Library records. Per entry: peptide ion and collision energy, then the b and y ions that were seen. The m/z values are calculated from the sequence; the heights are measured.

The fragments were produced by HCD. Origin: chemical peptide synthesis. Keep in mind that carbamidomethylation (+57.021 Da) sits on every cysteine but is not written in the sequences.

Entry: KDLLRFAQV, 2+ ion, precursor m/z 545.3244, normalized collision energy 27
118.086 72 y1
244.129 212 b2
246.145 138 y2
313.703 7 b5 2+
317.182 26 y3
357.213 101 b3
387.237 10 b6 2+
422.756 87 b7 2+
470.297 44 b4
481.277 10 y8 2+
486.785 922 b8 2+
620.352 205 y5
626.398 110 b5
733.436 252 y6
773.467 62 b6
844.504 302 b7
846.520 523 y7
961.547 999 y8
972.562 107 b8

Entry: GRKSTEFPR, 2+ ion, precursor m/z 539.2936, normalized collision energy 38
175.119 999 y1
214.130 100 b2
272.172 100 y2
419.240 190 y3
649.330 76 y5
659.347 231 b6
736.362 201 y6
806.416 113 b7
864.457 215 y7
903.468 98 b8

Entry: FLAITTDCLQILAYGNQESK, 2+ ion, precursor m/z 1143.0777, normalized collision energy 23
234.145 86 y2
261.160 53 b2
332.197 324 b3
445.281 235 b4
546.329 57 b5
605.289 78 y5
662.310 815 y6
762.403 150 b7
825.374 869 y7
896.411 999 y8
920.941 53 y16 2+
922.434 79 b8
977.483 148 y17 2+
1009.495 900 y9
1013.002 194 y18 2+
1035.518 87 b9
1122.579 392 y10
1163.577 318 b10
1250.638 247 y11
1276.661 446 b11
1363.722 172 y12
1389.745 216 b12
1460.782 263 b13
1623.845 70 b14
1840.875 55 y16

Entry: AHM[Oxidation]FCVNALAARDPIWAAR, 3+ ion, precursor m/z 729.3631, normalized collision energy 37
175.119 421 y1
209.103 931 b2
246.156 37 y2
356.139 114 b3
503.272 80 y4
712.891 88 y13 2+
713.409 999 y6
762.426 111 y14 2+
828.436 82 y7
842.441 174 y15 2+
915.975 416 y16 2+
989.493 40 y17 2+

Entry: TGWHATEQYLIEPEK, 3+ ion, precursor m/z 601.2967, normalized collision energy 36
147.113 159 y1
159.076 37 b2
276.155 105 y2
373.208 999 y3
392.175 36 b7 2+
456.204 50 b8 2+
482.215 101 b4
502.251 139 y4
553.252 160 b5
615.335 290 y5
654.299 90 b6
728.419 227 y6
783.342 136 b7
891.482 97 y7
911.401 247 b8
1074.464 85 b9

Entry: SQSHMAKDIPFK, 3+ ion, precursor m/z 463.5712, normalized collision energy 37
147.113 454 y1
196.121 21 y3 2+
216.098 203 b2
294.181 446 y2
374.224 19 y6 2+
391.234 999 y3
440.189 140 b4
443.198 40 b8 2+
475.262 18 y8 2+
504.318 216 y4
543.792 68 y9 2+
571.229 66 b5
587.308 69 y10 2+
619.345 120 y5
642.266 55 b6
747.440 89 y6
818.477 138 y7
885.388 45 b8
949.518 131 y8
998.472 16 b9

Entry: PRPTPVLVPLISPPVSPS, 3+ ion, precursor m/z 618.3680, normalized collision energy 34
106.050 88 y1
203.103 999 y2
254.161 31 b2
290.135 175 y3
324.695 38 b6 2+
430.771 34 b8 2+
452.262 25 b4
479.298 48 b9 2+
486.256 19 y5
583.309 239 y6
648.383 194 b6
670.341 42 y7
761.467 344 b7
860.535 350 b8
878.522 23 y17 2+
993.562 33 y10
1070.672 34 b10
1183.756 38 b11

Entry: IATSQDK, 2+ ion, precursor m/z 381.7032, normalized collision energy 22
147.113 12 y1
185.128 305 b2
262.140 25 y2
286.176 15 b3
289.643 17 y5 2+
325.161 7 y6 2+
390.198 18 y3
477.230 97 y4
578.278 999 y5
616.294 5 b6
649.315 690 y6

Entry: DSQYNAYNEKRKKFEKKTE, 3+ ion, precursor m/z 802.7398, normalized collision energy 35
148.060 219 y1
203.066 353 b2
249.108 428 y2
331.125 348 b3
377.203 463 y3
494.188 118 b4
505.298 256 y4
608.231 40 b5
634.341 117 y5
661.401 248 y10 2+
679.268 87 b6
725.922 55 y11 2+
781.409 131 y6
782.944 208 y12 2+
864.476 475 y13 2+
899.994 587 y14 2+
909.504 132 y7
957.016 999 y15 2+
1015.508 74 b16 2+
1038.547 880 y16 2+
1079.556 69 b17 2+
1102.577 109 y17 2+
1321.795 56 y10

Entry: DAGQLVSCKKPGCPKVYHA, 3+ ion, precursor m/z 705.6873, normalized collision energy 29
187.071 465 b2
227.114 384 y2
244.093 159 b3
372.151 489 b4
390.177 146 y3
485.235 326 b5
514.753 301 y9 2+
584.304 140 b6
714.393 249 y6
722.863 249 y12 2+
766.379 999 y13 2+
815.913 914 y14 2+
872.455 701 y15 2+
936.485 88 y16 2+
944.974 74 b17 2+
964.995 166 y17 2+
1028.498 426 y9
1156.593 71 y10

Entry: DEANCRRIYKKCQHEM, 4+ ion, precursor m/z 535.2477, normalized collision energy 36
150.058 237 y1
245.077 75 b2
279.101 35 y2
416.160 40 y3
416.676 32 y6 2+
451.698 10 b7 2+
478.914 134 b11 3+
508.241 40 b8 2+
532.257 47 b12 3+
620.630 999 b14 3+
631.971 160 y14 3+
653.820 102 b10 2+
663.644 511 b15 3+
704.249 49 y5
717.867 27 b11 2+
861.912 30 b13 2+

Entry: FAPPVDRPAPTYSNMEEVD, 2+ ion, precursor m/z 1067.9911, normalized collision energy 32
134.045 77 y1
219.113 101 b2
233.113 108 y2
316.166 28 b3
362.156 24 y3
491.198 19 y4
656.838 92 b12 2+
700.354 19 b13 2+
757.375 24 b14 2+
783.415 83 b7
822.896 26 b15 2+
880.468 17 b8
887.417 49 b16 2+
951.505 183 b9
951.938 47 b17 2+
958.938 999 y17 2+
1149.605 67 b11
1184.478 43 y10
1312.668 95 b12
1352.568 19 y12
1399.700 76 b13
1508.669 98 y13
1513.743 86 b14
1623.696 25 y14
1644.784 65 b15
1722.764 30 y15
1773.827 85 b16
1819.817 165 y16
1902.869 21 b17
1916.870 50 y17